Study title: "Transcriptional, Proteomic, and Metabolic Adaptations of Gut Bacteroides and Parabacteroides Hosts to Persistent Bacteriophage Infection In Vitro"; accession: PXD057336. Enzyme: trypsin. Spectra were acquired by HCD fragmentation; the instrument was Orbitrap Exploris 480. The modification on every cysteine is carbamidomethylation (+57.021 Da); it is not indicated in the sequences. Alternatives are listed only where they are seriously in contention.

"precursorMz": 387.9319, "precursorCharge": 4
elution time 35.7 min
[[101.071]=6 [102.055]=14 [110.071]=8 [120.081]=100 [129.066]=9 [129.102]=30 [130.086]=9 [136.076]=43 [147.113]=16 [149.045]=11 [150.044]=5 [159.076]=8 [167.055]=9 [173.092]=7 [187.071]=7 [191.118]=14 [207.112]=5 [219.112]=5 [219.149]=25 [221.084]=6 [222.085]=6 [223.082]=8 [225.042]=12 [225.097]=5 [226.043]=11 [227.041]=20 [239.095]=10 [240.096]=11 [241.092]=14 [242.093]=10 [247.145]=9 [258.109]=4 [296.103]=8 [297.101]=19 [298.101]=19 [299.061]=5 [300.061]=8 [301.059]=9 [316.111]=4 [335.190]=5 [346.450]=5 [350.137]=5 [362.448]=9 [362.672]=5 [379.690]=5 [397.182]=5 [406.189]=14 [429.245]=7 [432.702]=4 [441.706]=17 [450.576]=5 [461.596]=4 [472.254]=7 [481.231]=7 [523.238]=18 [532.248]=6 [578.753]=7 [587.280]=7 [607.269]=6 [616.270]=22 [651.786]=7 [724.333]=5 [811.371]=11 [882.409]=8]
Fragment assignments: F immonium 120.081 | Y immonium 136.076 | y1-H2O 129.102 | a2 219.149 | y11++ 616.270 | y9++ 523.238 | y8++ 441.706 | y1 147.113 | E immonium 102.055 | y7++ 406.189 | int FA-CO 191.118 | y7 811.371 | int AGE-H2O 240.096 | int AG 129.066 | y1-NH3 130.086 | b2 247.145 | H immonium 110.071 | int AS 159.076 | y8 882.409 | y4 472.254 | y12++ 651.786 | y5 587.280 | y10-H2O++ 578.753 | int GE 187.071 | int AG-CO 101.071 | y11-H2O++ 607.269 | y6++ 362.672 | y6 724.333 | int FA 219.112 | y7-H2O++ 397.182 | int GEY 350.137 | int SH 225.097 | y3 335.190 | y8-H2O++ 432.702 | int AGE 258.109
First choice: VFAGEYASHDHSTK, probability 0.99
Calculated monoisotopic mass: 1547.7005 Da; Explained intensity: 65%; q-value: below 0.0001